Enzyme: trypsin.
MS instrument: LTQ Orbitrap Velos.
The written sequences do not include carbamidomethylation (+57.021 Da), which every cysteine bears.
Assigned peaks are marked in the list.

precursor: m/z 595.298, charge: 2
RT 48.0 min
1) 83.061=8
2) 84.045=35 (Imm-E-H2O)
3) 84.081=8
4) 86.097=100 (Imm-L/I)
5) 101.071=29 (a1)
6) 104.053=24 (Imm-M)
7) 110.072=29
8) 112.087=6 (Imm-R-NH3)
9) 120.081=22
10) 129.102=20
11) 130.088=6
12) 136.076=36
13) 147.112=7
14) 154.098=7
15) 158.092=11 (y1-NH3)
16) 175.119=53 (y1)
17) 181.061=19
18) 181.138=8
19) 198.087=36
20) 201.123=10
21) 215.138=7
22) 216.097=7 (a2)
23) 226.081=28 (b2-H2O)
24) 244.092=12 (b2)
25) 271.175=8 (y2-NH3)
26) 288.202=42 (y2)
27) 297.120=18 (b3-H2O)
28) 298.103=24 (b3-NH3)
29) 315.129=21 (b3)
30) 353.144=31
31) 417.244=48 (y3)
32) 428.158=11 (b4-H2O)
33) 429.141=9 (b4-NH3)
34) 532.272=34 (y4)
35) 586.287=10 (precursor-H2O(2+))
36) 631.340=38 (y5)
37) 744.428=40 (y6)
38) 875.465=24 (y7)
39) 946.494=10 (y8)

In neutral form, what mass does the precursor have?
1188.581 Da [(m/z − 1.00728) × 2].

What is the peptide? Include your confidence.
QDAMLVDELR
Probability: 99%

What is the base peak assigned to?
For m/z 86.097, the assignment is Imm-L/I: the immonium ion of leucine or isoleucine.

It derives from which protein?
Eosinophil peroxidase (EPX, P11678), residues 532 to 541.